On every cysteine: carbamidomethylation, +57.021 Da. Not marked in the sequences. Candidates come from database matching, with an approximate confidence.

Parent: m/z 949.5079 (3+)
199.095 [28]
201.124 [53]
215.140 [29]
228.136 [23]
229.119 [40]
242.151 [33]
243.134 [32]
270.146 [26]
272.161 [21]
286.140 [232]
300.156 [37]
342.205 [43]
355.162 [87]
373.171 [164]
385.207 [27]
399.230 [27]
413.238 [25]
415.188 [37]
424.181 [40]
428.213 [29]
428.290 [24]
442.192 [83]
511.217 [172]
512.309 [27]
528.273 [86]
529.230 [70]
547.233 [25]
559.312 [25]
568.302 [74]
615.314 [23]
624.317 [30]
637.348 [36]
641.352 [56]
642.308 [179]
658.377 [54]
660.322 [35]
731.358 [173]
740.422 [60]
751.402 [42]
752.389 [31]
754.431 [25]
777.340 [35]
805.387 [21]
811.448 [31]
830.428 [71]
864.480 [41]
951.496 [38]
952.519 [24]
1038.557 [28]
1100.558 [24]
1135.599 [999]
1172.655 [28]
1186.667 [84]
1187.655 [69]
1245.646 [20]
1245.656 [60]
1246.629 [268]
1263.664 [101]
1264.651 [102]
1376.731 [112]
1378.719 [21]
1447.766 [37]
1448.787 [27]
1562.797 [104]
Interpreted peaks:
mz,ion
1135.599,y10
1246.629,y11-NH3
286.140,b2
642.308,b6-H2O
731.358,b7
373.171,b3
1376.731,y12
1562.797,y14
1263.664,y11
355.162,b3-H2O
442.192,b4-H2O
568.302,y10^2
830.428,b8
529.230,b5-H2O
201.124,int. IS
751.402,y6
864.480,y7
229.119,int. LD
951.496,y8
1447.766,y13
300.156,int. IDA
637.348,y5
660.322,b6
242.151,int. IQ
428.213,int. DAIQ
1038.557,y9
385.207,int. PSSI
547.233,b5
413.238,int. LIDA
952.519,y17^2
228.136,int. IN
272.161,int. SLA
1245.646,y11-H2O
Candidate peptides:
1. (carb)-EISSSLAVLDLIDAIQPSSINYDLVK - 0.90
Modified residues: carbamylation on the N-terminus; Calculated monoisotopic mass: 2845.4961 Da; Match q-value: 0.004; Taxon: Danio rerio; Precursor neutral mass: 2845.502 Da; Order taken from the database: E1-I2, D10-I12, Y22-K26

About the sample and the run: Taxon: Danio rerio. Sample conditions: material: regenerating mandible tissue. Peptides were produced with trypsin as the protease. Source instrument: Q Exactive HF. Note that fragments of known charge are reported as if singly charged.